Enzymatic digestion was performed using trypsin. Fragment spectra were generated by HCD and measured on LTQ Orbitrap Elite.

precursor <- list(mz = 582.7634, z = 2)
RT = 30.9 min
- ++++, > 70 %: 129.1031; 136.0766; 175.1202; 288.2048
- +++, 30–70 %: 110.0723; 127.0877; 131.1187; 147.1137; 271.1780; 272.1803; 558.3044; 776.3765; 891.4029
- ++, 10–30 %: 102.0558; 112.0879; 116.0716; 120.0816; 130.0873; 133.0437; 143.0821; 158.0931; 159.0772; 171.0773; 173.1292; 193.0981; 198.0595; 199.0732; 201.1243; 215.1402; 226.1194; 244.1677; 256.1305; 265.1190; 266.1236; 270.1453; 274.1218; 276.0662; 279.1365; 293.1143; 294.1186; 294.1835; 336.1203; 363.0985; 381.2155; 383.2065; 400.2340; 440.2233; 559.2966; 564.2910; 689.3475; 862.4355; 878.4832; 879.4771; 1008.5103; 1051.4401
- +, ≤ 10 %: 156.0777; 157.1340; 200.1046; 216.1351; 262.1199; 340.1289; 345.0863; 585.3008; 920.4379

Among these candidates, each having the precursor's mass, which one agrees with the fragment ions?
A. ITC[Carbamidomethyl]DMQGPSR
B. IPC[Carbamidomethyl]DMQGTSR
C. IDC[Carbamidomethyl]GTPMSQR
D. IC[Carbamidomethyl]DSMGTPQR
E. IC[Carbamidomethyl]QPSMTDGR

D (IC[Carbamidomethyl]DSMGTPQR).

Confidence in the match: 99%
Matched peaks:
112.0879 imm. R-NH3
133.0437 imm. C(cam)
158.0931 y1-NH3
175.1202 y1
256.1305 GTP internal
274.1218 b2
345.0863 C[Carbamidomethyl]DS-H2O internal
363.0985 C[Carbamidomethyl]DS internal
383.2065 y3-NH3
400.2340 y3
558.3044 y5
689.3475 y6
776.3765 y7
891.4029 y8
1051.4401 y9